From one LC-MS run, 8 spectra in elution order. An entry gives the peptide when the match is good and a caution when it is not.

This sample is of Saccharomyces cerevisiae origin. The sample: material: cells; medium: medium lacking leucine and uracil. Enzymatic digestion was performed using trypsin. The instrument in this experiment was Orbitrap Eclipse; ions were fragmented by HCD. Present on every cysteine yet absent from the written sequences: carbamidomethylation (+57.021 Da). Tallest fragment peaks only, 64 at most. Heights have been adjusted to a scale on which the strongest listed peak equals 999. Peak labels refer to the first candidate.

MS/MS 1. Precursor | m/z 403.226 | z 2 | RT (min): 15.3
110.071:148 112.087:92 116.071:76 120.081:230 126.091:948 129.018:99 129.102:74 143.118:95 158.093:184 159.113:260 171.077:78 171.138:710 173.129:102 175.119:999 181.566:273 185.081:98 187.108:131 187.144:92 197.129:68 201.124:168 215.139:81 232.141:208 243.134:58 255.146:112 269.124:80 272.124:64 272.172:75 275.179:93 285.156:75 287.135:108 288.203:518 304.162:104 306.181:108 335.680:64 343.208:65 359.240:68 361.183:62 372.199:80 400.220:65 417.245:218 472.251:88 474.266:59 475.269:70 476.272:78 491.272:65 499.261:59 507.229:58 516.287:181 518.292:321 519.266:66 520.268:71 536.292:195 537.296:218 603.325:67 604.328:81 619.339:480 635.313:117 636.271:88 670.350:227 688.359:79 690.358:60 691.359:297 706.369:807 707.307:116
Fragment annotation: 175.119 is y1, 304.162 is y2, 417.245 is y3, 518.292 is y4, 619.339 is y5, 706.369 is y6, 187.108 is b2, 158.093 is y1-NH3, 287.135 is y2-NH3, 400.220 is y3-NH3, 688.359 is y6-H2O, 159.113 is a2, 112.087 is Imm-R-NH3
Hits:
  VSTTLER: 95%

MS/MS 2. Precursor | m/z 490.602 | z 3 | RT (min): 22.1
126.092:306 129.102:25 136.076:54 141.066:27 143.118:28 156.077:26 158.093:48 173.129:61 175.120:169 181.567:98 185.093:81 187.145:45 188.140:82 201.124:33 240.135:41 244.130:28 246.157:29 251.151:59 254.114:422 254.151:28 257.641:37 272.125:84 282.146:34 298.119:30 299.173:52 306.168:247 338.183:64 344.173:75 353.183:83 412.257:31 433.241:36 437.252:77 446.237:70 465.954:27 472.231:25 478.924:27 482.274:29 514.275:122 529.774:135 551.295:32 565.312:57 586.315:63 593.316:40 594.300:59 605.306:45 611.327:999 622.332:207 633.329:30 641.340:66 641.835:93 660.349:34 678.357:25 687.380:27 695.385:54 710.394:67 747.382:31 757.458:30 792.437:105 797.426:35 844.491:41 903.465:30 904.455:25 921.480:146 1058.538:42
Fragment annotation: none made
Hits: no peptide assigned

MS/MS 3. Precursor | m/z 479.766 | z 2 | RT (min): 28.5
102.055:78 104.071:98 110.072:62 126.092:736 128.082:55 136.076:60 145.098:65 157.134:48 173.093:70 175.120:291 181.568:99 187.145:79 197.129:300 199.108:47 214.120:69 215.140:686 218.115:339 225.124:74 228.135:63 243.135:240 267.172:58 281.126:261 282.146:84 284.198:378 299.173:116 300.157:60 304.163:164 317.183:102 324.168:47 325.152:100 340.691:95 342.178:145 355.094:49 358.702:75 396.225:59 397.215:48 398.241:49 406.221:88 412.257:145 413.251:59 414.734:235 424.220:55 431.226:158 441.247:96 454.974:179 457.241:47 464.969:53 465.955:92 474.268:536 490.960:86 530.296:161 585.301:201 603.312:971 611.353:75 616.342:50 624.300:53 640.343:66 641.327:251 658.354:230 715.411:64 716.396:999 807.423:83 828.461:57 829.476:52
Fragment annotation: 175.120 is y1, 304.163 is y2, 474.268 is y3, 603.312 is y4, 716.396 is y5, 358.702 is y5++, 829.476 is y6, 243.135 is b2, 457.241 is y3-NH3, 585.301 is y4-H2O, 225.124 is b2-H2O, 102.055 is a1, 215.140 is a2, 282.146 is EK[Acetyl]-H2O internal, 300.157 is EK[Acetyl] internal, 126.092 is Imm-K(ac)-NH3
Hits:
  ELLEK[Acetyl]ER: 95%

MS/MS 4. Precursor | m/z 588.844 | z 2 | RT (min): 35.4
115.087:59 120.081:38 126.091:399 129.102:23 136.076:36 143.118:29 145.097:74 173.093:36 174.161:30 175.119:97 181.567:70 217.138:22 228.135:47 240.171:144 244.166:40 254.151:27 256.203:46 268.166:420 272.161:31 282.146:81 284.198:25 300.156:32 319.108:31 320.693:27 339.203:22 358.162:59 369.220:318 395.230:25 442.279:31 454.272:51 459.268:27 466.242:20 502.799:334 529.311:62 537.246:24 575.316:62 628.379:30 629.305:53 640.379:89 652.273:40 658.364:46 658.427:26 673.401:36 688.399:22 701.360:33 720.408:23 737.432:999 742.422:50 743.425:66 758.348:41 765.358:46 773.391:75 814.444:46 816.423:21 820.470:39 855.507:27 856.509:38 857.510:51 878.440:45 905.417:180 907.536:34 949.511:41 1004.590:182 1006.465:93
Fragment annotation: 175.119 is y1, 640.379 is y6, 320.693 is y6++, 737.432 is y7, 369.220 is y7++, 907.536 is y8, 454.272 is y8++, 1004.590 is y9, 502.799 is y9++, 173.093 is b2, 720.408 is y7-NH3, 529.311 is y10-H2O++, 145.097 is a2, 240.171 is PK[Acetyl]-CO internal, 254.151 is ISA-H2O internal, 268.166 is PK[Acetyl] internal, 272.161 is ISA internal, 339.203 is APK[Acetyl] internal, 395.230 is PPIS internal, 126.091 is Imm-K(ac)-NH3, 143.118 is Imm-K(ac)
Hits:
  TAPK[Acetyl]PPISAPR: 85%

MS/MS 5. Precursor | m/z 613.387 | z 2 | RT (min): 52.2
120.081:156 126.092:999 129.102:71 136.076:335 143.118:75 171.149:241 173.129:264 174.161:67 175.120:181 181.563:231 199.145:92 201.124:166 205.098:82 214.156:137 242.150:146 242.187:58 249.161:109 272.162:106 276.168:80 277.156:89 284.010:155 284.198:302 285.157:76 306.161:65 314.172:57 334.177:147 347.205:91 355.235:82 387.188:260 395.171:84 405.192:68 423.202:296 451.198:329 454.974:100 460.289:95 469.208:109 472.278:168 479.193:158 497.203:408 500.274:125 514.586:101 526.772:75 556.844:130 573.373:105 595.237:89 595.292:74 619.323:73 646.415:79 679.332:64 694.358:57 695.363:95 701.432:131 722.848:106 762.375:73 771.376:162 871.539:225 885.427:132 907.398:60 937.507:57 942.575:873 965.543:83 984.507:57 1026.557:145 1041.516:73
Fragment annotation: 460.289 is y4, 573.373 is y5, 701.432 is y6, 871.539 is y7, 242.150 is b2, 355.235 is b3, 129.102 is y1-H2O, 214.156 is a2, 126.092 is Imm-K(ac)-NH3, 143.118 is Imm-K(ac)
Hits:
  QLLK[Acetyl]QLKQGK: 75%

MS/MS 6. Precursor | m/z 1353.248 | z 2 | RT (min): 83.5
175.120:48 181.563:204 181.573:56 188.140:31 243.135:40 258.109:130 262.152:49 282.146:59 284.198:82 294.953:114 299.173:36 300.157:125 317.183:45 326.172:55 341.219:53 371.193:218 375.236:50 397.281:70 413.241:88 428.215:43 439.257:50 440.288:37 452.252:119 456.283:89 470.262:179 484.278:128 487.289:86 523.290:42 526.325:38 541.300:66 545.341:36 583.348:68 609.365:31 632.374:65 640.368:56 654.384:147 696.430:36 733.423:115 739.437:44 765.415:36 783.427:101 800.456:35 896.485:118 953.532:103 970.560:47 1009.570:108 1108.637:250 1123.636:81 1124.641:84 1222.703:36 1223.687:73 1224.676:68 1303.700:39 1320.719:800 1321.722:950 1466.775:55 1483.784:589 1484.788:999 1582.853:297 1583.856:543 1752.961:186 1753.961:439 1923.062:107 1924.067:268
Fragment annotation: none made
Hits: no reliable match

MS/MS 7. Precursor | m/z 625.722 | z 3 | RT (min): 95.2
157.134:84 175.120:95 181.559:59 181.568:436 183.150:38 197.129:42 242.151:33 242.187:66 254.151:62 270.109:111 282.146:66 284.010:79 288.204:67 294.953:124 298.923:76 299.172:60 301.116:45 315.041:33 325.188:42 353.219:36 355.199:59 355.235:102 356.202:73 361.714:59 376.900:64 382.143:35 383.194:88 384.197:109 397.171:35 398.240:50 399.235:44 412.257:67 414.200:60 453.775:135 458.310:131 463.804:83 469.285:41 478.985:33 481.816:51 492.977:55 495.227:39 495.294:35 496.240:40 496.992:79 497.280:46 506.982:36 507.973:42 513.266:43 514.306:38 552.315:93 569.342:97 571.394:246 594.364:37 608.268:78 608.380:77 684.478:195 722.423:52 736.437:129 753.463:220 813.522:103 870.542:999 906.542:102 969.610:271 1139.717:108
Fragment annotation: none made
Hits: none found

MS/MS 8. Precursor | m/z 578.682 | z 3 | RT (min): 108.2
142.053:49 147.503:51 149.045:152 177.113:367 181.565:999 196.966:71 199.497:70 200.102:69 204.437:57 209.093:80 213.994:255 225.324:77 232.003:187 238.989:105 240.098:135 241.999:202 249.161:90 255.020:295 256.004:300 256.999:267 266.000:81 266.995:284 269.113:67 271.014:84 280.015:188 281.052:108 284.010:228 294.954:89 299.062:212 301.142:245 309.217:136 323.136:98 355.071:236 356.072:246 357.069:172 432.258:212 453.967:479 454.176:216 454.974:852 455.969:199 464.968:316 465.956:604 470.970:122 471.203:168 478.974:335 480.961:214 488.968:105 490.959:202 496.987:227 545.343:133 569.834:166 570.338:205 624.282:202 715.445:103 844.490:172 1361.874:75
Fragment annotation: none made
Hits: unidentified